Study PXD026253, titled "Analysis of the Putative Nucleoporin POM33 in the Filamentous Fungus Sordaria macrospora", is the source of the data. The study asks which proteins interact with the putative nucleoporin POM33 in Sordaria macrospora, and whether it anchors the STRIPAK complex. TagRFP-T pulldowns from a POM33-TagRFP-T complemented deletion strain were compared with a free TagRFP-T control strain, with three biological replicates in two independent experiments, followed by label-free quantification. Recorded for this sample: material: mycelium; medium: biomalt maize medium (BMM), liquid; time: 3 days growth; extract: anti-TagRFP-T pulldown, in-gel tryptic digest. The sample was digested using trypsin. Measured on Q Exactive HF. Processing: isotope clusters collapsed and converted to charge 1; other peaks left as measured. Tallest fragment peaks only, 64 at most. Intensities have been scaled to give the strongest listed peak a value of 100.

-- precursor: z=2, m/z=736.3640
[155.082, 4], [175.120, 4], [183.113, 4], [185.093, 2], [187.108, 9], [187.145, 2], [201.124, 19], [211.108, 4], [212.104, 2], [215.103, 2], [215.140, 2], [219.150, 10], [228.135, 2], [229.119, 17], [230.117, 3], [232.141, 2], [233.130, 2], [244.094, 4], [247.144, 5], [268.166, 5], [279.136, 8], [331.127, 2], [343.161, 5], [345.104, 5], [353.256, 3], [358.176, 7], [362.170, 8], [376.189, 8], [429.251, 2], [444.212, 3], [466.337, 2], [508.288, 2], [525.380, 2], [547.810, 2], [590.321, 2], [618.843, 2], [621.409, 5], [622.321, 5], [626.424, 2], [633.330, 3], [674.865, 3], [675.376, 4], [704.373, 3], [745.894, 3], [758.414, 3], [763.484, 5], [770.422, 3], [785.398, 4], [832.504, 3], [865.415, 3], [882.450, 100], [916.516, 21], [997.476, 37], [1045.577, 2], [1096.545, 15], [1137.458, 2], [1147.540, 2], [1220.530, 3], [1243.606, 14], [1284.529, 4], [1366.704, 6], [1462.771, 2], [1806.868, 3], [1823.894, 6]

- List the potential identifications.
  EVFVDPYNYLGR (0.99)

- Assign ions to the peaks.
  y(1)+ 175.12, y(2)+ 232.14, y(4)+ 508.29, y(6)+ 785.40, y(7)+ 882.45, y(8)+ 997.48, y(9)+ 1096.55, y(10)+ 1243.61, b(2)+ 229.12, b(3)+ 376.19, y(7)-NH3+ 865.42, b(2)-H2O+ 211.11, b(3)-H2O+ 358.18, a(2)+ 201.12, int VD-CO 187.11, int VD 215.10, int VF-CO 219.15, int VF 247.14, int FVD 362.17

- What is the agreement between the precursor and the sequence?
  theoretical_mz=736.3644; error=-0.6 ppm.

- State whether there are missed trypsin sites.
  None were missed.

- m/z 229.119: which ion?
  You are looking at b(2)+ at m/z 229.119, which corresponds to the first 2 residues (EV), charge 1+.

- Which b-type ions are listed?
  b2 and b3.